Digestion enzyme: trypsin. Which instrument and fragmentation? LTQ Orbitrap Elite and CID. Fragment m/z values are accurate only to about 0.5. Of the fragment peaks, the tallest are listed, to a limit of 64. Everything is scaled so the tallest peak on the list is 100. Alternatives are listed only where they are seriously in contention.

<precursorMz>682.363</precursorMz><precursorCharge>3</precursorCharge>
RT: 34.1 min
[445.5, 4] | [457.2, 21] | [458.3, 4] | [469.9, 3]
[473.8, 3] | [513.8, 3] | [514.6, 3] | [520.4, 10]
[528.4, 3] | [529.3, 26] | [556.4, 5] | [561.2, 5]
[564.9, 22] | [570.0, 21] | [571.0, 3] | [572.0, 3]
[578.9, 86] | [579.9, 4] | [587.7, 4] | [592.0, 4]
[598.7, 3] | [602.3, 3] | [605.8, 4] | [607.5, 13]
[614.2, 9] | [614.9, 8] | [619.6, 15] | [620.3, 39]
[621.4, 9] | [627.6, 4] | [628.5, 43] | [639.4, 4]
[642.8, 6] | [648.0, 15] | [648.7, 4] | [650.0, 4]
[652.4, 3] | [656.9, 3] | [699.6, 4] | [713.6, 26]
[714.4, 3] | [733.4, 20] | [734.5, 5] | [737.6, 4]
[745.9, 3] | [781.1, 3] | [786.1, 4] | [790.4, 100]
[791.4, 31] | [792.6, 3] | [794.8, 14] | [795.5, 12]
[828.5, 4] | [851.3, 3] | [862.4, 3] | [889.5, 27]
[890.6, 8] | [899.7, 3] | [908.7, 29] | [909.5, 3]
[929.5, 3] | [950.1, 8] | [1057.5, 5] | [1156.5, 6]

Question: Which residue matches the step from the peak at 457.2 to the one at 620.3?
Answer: With a residue mass of 163.1, tyrosine (Y) matches the gap of 163.1.

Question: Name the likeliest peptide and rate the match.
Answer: TQDADRIEQVVGLYPNVK
Chance of being right: 99%
Lower-ranked matches: none found

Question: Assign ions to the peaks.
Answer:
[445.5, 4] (none) | [457.2, 21] (y4) | [458.3, 4] (y4+i) | [469.9, 3] (none)
[473.8, 3] (none) | [513.8, 3] (none) | [514.6, 3] (none) | [520.4, 10] (b9-H2O²⁺)
[528.4, 3] (none) | [529.3, 26] (b9²⁺) | [556.4, 5] (none) | [561.2, 5] (none)
[564.9, 22] (none) | [570.0, 21] (b10-H2O²⁺) | [571.0, 3] (none) | [572.0, 3] (none)
[578.9, 86] (b10²⁺) | [579.9, 4] (none) | [587.7, 4] (none) | [592.0, 4] (none)
[598.7, 3] (none) | [602.3, 3] (y5-H2O) | [605.8, 4] (none) | [607.5, 13] (none)
[614.2, 9] (none) | [614.9, 8] (none) | [619.6, 15] (b11-H2O²⁺) | [620.3, 39] (y5)
[621.4, 9] (y5+i) | [627.6, 4] (none) | [628.5, 43] (b11²⁺) | [639.4, 4] (none)
[642.8, 6] (none) | [648.0, 15] (b12-H2O²⁺) | [648.7, 4] (none) | [650.0, 4] (none)
[652.4, 3] (none) | [656.9, 3] (b12²⁺) | [699.6, 4] (none) | [713.6, 26] (b13²⁺)
[714.4, 3] (none) | [733.4, 20] (y6) | [734.5, 5] (y6+i) | [737.6, 4] (none)
[745.9, 3] (none) | [781.1, 3] (none) | [786.1, 4] (none) | [790.4, 100] (y7)
[791.4, 31] (y7+i) | [792.6, 3] (none) | [794.8, 14] (b14²⁺) | [795.5, 12] (none)
[828.5, 4] (none) | [851.3, 3] (none) | [862.4, 3] (none) | [889.5, 27] (y8)
[890.6, 8] (y8+i) | [899.7, 3] (none) | [908.7, 29] (y16²⁺) | [909.5, 3] (none)
[929.5, 3] (b8) | [950.1, 8] (b17²⁺) | [1057.5, 5] (b9) | [1156.5, 6] (b10)

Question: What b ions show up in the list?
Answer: b8, b9, b10, b11, b12, b13, b14 and b17.